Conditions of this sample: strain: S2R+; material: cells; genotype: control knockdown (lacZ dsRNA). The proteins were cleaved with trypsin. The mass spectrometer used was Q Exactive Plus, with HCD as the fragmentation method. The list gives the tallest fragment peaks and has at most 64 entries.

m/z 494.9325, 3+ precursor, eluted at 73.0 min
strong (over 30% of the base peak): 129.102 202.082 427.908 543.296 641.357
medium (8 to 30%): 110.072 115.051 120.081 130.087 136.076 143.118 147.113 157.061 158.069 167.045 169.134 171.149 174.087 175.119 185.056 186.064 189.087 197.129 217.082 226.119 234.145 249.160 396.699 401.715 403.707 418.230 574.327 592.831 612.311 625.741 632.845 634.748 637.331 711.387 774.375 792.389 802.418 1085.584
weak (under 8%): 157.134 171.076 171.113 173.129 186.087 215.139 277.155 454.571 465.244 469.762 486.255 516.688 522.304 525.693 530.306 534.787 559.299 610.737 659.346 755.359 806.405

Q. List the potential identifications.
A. SNPVFNLHRPSSK
Certainty: confident
Not ruled out: none close

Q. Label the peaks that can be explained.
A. 110.072 [imm(H)], 120.081 [imm(F)], 129.102 [y1-H2O+], 130.087 [y1-NH3+], 147.113 [y1+], 169.134 [internal-PV-CO], 174.087 [a2+], 185.056 [b2-NH3+], 197.129 [internal-PV], 202.082 [b2+], 234.145 [y2+], 418.230 [y4+], 427.908 [y11+++], 469.762 [y8++], 534.787 [y9-NH3++], 543.296 [y9++], 574.327 [y5+], 592.831 [y10++], 632.845 [y11-NH3++], 641.357 [y11++], 711.387 [y6+], 1085.584 [y9+]